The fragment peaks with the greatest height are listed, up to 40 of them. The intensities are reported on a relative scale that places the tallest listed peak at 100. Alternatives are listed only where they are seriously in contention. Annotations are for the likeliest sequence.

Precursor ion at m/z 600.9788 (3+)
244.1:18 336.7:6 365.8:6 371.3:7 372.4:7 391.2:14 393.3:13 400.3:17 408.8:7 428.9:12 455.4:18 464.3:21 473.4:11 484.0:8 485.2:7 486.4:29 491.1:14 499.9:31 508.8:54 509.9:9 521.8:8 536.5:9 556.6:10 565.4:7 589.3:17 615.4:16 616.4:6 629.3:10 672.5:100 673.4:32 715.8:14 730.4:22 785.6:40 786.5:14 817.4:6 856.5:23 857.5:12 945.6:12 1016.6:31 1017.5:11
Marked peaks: 672.5 = y6, 508.8 = b10^2, 785.6 = y7, 673.4 = y6 isotope, 499.9 = b10-H2O^2, 1016.6 = b10, 856.5 = y8, 730.4 = b7, 464.3 = b9-H2O^2, 244.1 = y2, 400.3 = b8-H2O^2, 615.4 = y5, 715.8 = y14^2 or b14^2, 786.5 = y7 isotope, 393.3 = y7^2, 945.6 = b9, 428.9 = y8^2, 857.5 = y8 isotope, 473.4 = b9^2, 1017.5 = b10 isotope, 629.3 = b6, 556.6 = b11-H2O^2, 536.5 = y10^2, 565.4 = b11^2, 372.4 = y3, 371.3 = b3, 336.7 = y6^2, 817.4 = b8, 365.8 = b7^2, 616.4 = y5 isotope
Candidates, best first:
  RVDNSGTSQALGGWKPK - 0.99
Modifications: none
Theoretical neutral mass: 1799.9278 Da
Precursor mass error: -7.4 ppm
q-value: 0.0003
Protein match: NAD(P)-binding domain-containing protein (CHLRE_13g608000v5, A0A2K3D1L4)
Residues: 281-297
Organism: Chlamydomonas reinhardtii
Order not fixed by the main ion series: R1-D3, N4-G6, G13-W14, P16-K17

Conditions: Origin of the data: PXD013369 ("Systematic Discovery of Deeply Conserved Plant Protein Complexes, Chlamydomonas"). The origin of the sample is Chlamydomonas reinhardtii. Conditions of this sample: run type: fraction series; strain: UTEX 2337 (cell wall-less); material: whole cells; extract: nuclear extract (CelLytic PN kit); method: size exclusion fractionation (BioSep-SEC-s4000), Orbitrap Fusion; fraction: 34. The digestion used trypsin. Low-resolution MS/MS; allow 0.5 m/z on fragment masses.